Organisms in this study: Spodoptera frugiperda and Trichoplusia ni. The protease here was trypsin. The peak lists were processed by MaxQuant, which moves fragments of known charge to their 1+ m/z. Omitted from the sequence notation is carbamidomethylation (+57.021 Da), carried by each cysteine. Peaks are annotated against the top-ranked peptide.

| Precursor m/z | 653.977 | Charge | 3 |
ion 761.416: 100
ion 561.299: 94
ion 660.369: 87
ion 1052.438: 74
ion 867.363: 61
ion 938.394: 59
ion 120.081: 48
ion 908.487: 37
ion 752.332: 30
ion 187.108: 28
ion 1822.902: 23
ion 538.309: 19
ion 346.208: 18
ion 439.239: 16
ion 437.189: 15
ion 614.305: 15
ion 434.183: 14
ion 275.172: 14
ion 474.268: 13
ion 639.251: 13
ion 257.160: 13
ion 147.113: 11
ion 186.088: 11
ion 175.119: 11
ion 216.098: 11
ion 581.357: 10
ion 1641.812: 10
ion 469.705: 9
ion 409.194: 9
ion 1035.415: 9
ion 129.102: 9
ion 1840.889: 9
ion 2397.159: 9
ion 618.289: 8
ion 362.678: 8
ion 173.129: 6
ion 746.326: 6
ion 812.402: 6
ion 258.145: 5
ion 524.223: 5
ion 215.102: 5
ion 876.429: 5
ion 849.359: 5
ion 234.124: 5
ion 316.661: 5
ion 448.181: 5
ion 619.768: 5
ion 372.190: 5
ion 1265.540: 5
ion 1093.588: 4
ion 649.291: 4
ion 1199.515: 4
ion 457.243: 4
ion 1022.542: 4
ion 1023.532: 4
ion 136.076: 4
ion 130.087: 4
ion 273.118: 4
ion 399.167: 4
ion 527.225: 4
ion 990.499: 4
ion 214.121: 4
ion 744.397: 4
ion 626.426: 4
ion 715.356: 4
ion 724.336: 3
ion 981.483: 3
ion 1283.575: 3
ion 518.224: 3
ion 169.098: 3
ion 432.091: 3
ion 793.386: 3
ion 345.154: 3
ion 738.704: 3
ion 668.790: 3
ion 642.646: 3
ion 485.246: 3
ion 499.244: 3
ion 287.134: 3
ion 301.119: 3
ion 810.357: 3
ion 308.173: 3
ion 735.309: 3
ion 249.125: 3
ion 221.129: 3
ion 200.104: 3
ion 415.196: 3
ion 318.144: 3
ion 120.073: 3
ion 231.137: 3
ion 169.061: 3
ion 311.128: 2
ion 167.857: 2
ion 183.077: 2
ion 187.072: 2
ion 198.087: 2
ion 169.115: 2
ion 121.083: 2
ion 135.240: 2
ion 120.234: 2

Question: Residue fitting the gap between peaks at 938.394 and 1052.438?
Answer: Taking the difference yields 114.044, in agreement with asparagine (N), residue mass 114.043.

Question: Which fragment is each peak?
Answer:
147.113: y1
275.172: y2
346.208: y3
474.268: y4
561.299: y5
660.369: y6
761.416: y7
908.487: y8
437.189: b5
524.223: b6
639.251: b7
752.332: b8
867.363: b9
434.183: b9 2+
938.394: b10
469.705: b10 2+
1052.438: b11
1199.515: b12
129.102: y1-H2O
130.087: y1-NH3
257.160: y2-H2O
258.145: y2-NH3
457.243: y4-NH3
744.397: y7-NH3
311.128: b7-H2O 2+
735.309: b8-NH3
849.359: b9-H2O
1035.415: b11-NH3
409.194: a5
724.336: a8
169.098: VS-H2O internal
186.088: GQ internal
187.072: DA internal
187.108: VS internal
198.087: SQ-H2O internal
200.104: QA internal
216.098: SQ internal
221.129: FT-CO internal
249.125: FT internal
287.134: SQA internal
415.196: SQAQ internal
448.181: DANF internal
120.081: imm(F)
121.083: imm(F) 13C

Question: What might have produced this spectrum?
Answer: GGQGHSDLDANFTVSQAQK (confidence 98%)